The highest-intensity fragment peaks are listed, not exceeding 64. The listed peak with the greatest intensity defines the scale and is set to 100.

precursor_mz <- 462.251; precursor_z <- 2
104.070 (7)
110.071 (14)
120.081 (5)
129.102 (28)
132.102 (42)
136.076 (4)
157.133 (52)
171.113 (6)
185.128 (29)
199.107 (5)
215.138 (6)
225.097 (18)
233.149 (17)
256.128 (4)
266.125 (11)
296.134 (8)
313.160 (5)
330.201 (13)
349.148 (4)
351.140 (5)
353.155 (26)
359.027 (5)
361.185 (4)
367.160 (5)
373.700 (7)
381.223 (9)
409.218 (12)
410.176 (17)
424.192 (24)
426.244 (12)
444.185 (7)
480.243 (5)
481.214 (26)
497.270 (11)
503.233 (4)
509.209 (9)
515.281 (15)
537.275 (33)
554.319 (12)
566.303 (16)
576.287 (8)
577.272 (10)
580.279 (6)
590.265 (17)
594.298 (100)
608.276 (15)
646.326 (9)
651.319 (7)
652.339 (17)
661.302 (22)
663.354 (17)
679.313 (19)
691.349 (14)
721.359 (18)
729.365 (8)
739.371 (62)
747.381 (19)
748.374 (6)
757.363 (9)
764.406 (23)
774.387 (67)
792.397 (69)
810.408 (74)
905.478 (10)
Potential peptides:
1) LASHQGPTL [firm]
Calculated monoisotopic mass: 922.4872 Da
Explained intensity: 74%
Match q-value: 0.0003
Protein: Zinc finger protein 710 (ZNF710, Q8N1W2)
Residues: 426-434
Order not shown by the fragments: none
Annotated peaks: 110.071 -> imm. H, 132.102 -> y(1), 157.133 -> a(2), 171.113 -> internal PT-CO, 185.128 -> b(2), 199.107 -> internal PT, 215.138 -> y(2)-H2O, 225.097 -> internal SH, 233.149 -> y(2), 256.128 -> internal GPT, 266.125 -> internal HQ, 296.134 -> internal ASH, 330.201 -> y(3), 353.155 -> internal SHQ, 361.185 -> y(7)-H2O(2+), 381.223 -> a(4), 409.218 -> b(4), 410.176 -> internal SHQG, 424.192 -> internal ASHQ, 497.270 -> y(5)-H2O, 515.281 -> y(5), 537.275 -> b(5), 566.303 -> a(6), 576.287 -> b(6)-H2O, 577.272 -> b(6)-NH3, 594.298 -> b(6), 652.339 -> y(6), 663.354 -> a(7), 691.349 -> b(7), 721.359 -> y(7)-H2O, 739.371 -> y(7), 764.406 -> a(8), 774.387 -> b(8)-H2O, 792.397 -> b(8), 810.408 -> y(8)

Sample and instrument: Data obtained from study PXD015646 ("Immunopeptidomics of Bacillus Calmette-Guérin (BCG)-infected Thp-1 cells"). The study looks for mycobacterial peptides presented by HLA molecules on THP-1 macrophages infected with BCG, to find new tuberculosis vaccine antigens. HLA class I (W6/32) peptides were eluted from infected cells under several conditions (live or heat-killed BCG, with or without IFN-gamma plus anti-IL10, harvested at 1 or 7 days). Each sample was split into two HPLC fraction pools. Experimental condition: organism: Homo sapiens infected with Mycobacterium bovis BCG; strain: THP-1; material: macrophage-like cells (PMA-differentiated); treatment: infection with BCG-GFP; extract: HLA class I-bound peptides (W6/32 immunoprecipitation); fraction: pooled odd HPLC fractions. Data were acquired on peptides that had not been treated with a protease. Instrument of acquisition: Orbitrap Fusion Lumos.